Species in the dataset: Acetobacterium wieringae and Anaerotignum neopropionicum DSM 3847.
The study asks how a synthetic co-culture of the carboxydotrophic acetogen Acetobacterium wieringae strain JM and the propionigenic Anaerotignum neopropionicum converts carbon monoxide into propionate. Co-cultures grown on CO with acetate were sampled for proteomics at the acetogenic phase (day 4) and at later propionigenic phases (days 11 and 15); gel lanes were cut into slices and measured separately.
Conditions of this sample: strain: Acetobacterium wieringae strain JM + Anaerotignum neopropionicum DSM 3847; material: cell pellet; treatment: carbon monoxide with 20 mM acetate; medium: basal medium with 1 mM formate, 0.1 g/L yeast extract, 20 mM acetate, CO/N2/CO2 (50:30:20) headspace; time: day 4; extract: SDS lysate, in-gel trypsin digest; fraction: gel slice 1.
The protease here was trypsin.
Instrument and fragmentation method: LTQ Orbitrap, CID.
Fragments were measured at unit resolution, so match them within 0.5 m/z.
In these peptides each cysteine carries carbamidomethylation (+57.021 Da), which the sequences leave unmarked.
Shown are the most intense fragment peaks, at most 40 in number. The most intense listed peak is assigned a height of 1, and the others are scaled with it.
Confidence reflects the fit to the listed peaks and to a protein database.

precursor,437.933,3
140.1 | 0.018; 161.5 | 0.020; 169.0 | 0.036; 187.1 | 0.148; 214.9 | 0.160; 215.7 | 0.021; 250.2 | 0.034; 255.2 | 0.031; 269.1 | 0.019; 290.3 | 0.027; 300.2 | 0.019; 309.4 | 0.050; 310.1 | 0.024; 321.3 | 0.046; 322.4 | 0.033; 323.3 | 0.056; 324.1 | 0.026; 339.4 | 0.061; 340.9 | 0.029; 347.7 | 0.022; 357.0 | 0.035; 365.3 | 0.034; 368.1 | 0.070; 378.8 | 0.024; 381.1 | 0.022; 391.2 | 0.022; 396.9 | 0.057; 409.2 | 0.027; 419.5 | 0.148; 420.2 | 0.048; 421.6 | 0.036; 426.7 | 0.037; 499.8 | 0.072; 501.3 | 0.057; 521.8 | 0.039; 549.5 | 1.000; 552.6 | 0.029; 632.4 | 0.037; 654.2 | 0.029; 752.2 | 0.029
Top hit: DVVRLPMGVVVK (very high)
Modifications: none
Calculated monoisotopic mass: 1310.7744 Da
Matched intensity: 55%
Bond coverage: 5 of 11
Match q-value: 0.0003
Neutral mass: 1310.777 Da
Residues the ladder does not order: D1-V2, R4-L5, G8-K12
Peak assignments: 187.1 [a2]; 214.9 [b2]; 365.3 [y7(2+)]; 499.8 [y9(2+)]; 501.3 [y5]; 549.5 [y10(2+)]; 632.4 [y6]